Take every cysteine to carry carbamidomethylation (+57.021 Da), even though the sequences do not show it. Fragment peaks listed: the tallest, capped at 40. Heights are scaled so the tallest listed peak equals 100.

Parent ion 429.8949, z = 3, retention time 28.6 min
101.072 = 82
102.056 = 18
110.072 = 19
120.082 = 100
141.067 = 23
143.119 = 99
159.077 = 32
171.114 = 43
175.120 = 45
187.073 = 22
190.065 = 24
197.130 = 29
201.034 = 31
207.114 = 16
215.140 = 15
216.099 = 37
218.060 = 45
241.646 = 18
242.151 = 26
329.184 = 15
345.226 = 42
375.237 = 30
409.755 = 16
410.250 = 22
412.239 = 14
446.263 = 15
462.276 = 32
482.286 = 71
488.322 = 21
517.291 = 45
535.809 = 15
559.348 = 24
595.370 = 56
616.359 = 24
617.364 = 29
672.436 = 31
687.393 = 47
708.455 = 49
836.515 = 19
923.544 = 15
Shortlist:
  GCFSQLLHGIR (firm, 99%)
Chemical formula: C56H90N18O15S
Precursor error: +5.8 ppm
Bonds covered: 8 of 10
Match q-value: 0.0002
Measured neutral mass: 1286.663 Da
Order not fixed by the main ion series: G1-C2, G9-I10
Ion assignments: 101.072 (immonium Q), 110.072 (immonium H), 120.082 (immonium F), 143.119 (int(GI-CO)), 171.114 (int(GI)), 175.120 (y1), 190.065 (a2), 216.099 (int(SQ)), 218.060 (b2), 241.646 (y4²⁺), 242.151 (int(QL)), 329.184 (int(SQL)), 345.226 (y3), 410.250 (y7-NH3²⁺), 462.276 (y8²⁺), 482.286 (y4), 535.809 (y9²⁺), 595.370 (y5), 708.455 (y6), 836.515 (y7), 923.544 (y8)

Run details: Sample source (organism): Equus caballus. For digestion, trypsin was used. Instrument = Q Exactive HF; fragmentation = HCD.